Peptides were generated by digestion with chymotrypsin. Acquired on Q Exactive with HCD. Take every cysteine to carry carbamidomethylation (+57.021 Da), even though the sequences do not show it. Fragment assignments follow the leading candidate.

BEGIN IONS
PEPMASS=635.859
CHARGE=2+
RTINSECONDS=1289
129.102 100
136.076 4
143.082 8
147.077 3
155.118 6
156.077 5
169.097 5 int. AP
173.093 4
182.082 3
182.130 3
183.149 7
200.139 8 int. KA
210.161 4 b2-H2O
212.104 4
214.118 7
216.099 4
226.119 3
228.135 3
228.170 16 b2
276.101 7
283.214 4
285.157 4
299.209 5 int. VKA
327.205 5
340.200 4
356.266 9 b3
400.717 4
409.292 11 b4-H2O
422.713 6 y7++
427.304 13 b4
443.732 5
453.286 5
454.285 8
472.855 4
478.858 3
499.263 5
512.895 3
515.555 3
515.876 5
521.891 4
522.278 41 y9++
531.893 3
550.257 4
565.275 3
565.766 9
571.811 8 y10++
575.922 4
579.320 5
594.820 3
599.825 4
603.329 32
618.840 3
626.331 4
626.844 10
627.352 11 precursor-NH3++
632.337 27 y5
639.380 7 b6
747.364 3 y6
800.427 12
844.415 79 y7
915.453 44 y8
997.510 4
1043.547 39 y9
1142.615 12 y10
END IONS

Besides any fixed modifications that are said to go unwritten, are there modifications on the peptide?
No modifications to list.

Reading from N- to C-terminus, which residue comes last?
L/I, that is, leucine or isoleucine.

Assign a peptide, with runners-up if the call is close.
{"KVKAPDNRETL": "99%"}

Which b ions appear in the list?
b2, b3, b4 and b6.